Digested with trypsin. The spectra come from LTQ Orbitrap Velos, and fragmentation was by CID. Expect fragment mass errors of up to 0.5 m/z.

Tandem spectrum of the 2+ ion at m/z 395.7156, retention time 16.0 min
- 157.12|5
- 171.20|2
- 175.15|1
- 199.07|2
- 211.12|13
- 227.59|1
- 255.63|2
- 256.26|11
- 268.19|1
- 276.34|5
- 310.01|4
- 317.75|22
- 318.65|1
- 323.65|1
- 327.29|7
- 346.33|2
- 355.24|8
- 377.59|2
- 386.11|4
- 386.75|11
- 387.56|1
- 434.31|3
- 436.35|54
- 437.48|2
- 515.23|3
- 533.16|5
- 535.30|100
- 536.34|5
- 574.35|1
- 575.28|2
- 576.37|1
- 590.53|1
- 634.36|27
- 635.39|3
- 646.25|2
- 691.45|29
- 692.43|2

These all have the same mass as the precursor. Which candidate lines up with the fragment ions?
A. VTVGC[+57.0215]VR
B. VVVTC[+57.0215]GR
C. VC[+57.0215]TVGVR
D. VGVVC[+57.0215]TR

D = VGVVC[+57.0215]TR. Matching b and y ions: 5 for A, 4 for B, 3 for C and 13 for D.

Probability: 0.99
Explained peaks: 256.26 b3+; 276.34 y2+; 317.75 y5++; 327.29 a4+; 346.33 y6++; 355.24 b4+; 386.75 prec-H2O++; 436.35 y3+; 437.48 y3+ isotope; 515.23 b5+; 535.30 y4+; 536.34 y4+ isotope; 634.36 y5+; 635.39 y5+ isotope; 691.45 y6+; 692.43 y6+ isotope